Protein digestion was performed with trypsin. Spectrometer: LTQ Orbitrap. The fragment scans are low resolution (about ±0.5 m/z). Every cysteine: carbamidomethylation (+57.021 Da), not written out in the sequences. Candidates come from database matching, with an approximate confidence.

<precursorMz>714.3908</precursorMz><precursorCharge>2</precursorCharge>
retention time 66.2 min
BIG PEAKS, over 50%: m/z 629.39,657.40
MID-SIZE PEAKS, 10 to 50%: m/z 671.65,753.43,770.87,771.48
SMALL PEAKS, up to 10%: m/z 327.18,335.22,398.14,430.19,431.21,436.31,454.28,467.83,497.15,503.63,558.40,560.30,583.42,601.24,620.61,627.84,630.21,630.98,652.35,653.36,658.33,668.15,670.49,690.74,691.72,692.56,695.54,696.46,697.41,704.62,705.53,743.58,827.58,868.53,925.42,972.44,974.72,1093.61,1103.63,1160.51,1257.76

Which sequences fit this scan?
GLPGEFGLPGPAGPR(+6.02) (confidence 0.99)

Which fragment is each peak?
335.22: y3
454.28: b5
560.30: y6
601.24: b6
629.39: y13(2+)
657.40: y7
658.33: b7
705.53: precursor-H2O(2+)
753.43: b8-H2O
771.48: b8
827.58: y9
868.53: b9
974.72: y10
1093.61: b12

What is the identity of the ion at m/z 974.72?
m/z 974.72 is identified as y10, representing the last 10 residues (FGLPGPAGPR), charge 1+.

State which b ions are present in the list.
b5, b6, b7, b8, b9 and b12.

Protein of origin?
Collagen alpha-2(I) chain (Col1a2, Q01149), residues 580 to 594.

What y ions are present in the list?
y3, y6, y7, y9, y10 and y13.